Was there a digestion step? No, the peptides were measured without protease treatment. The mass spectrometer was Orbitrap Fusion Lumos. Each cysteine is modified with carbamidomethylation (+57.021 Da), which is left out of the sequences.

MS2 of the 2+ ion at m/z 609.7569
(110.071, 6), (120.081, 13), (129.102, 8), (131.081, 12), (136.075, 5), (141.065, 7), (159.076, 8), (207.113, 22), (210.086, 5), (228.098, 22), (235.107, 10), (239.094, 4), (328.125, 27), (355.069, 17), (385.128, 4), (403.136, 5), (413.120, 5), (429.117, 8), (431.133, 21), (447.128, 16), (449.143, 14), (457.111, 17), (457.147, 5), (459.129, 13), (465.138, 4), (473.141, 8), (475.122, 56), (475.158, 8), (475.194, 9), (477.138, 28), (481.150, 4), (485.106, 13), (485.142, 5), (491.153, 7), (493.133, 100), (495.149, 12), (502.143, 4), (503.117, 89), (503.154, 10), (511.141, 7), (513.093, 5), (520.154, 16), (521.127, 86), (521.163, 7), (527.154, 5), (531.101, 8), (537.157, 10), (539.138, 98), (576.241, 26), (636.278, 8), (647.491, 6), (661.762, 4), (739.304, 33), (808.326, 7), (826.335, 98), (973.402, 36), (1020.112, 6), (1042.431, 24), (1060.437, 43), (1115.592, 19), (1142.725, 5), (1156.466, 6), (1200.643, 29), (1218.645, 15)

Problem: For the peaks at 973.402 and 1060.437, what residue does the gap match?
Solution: Subtraction gives 87.035, which matches the residue mass of serine (S) (87.032).

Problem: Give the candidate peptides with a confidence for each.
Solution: GTSFSYTFHGD 99%

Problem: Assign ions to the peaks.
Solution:
mz,ion
826.335,y7
1060.437,y9
973.402,y8
739.304,y6
328.125,y3
576.241,y5
1042.431,y9-H2O
228.098,b3-H2O
120.081,imm F
131.081,a2
475.194,y4
159.076,b2
808.326,y7-H2O
141.065,b2-H2O
110.071,imm H
136.075,imm Y

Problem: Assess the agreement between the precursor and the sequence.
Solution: Referenced to the computed m/z of 609.7567, the error is +0.3 ppm.

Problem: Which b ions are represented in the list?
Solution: b2.